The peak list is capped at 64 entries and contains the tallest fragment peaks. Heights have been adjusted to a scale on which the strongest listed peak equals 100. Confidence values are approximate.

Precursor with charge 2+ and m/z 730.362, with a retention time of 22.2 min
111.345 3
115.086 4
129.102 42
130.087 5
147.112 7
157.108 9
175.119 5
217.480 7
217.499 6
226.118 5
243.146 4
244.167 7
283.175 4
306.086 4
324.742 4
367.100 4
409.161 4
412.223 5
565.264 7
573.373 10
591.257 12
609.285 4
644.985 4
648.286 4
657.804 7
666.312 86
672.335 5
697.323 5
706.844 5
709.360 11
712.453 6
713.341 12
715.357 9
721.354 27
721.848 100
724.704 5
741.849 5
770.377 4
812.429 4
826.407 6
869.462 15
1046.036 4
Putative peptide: RMSSEGPPRMSPK (high)
Elemental formula: C59H102N20O19S2
Matched intensity: 48%
Backbone bonds with an ion: 5 of 12
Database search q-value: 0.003
Species: Mus musculus
Precursor neutral mass: 1458.709 Da
Order not fixed by the main ion series: R1-E5, P7-M10
Assignments: 147.112 (y1); 244.167 (y2); 812.429 (y7); 869.462 (y8); 591.257 (b5); 648.286 (b6); 565.264 (b10 2+); 129.102 (y1-H2O); 130.087 (y1-NH3); 721.354 (p-H2O 2+); 721.848 (p-NH3 2+)

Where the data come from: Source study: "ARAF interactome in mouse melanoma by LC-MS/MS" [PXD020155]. Derived from Mus musculus. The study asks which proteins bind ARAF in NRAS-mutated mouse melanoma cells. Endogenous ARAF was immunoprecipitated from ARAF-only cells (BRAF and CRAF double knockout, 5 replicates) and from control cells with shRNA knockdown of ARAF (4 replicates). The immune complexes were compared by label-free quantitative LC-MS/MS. Conditions of this sample: strain: NRAS-mutated mouse melanoma cells; material: cultured melanoma cells; medium: HAM F-12 with 10% fetal bovine serum; extract: anti-ARAF immunoprecipitation, on-bead tryptic digest. Digestion of the proteins employed trypsin. Acquisition: HCD on Q Exactive HF-X.